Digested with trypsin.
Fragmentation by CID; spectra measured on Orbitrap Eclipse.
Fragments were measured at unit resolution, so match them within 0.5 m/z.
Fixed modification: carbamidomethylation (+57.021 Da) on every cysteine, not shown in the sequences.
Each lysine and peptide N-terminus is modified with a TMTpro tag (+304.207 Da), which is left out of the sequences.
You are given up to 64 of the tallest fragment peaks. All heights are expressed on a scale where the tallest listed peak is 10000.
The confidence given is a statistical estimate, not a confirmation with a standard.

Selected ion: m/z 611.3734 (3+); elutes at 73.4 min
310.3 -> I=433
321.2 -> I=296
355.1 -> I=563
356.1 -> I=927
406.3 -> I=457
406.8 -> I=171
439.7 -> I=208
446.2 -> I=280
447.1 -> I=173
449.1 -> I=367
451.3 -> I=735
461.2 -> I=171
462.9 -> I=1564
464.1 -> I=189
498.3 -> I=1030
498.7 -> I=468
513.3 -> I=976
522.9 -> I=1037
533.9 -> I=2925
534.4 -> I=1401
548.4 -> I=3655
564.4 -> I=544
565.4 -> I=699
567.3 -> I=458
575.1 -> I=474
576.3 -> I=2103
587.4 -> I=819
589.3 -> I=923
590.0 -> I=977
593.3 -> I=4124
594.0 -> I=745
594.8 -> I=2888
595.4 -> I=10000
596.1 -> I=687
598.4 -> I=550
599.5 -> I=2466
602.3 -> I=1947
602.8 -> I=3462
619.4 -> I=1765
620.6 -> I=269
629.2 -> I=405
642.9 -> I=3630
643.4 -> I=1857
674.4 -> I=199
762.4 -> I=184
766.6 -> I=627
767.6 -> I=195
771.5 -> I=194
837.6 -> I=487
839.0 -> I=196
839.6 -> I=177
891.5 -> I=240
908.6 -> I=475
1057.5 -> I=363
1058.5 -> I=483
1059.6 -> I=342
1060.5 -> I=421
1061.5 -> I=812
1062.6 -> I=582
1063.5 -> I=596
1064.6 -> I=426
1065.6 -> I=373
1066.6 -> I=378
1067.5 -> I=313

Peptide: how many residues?
Peptide length = 12 residues.

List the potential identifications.
GIAQHIAAFAPK 0.99

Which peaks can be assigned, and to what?
y3++: 310.3
b5++: 406.3
y1: 451.3
b6++: 462.9
b7++: 498.3
b8++: 533.9
y2: 548.4
y3: 619.4
y3 isotope: 620.6
b10++: 642.9
b4: 674.4
y4: 766.6
y4 isotope: 767.6
y5: 837.6
y6: 908.6
b8: 1066.6
b8 isotope: 1067.5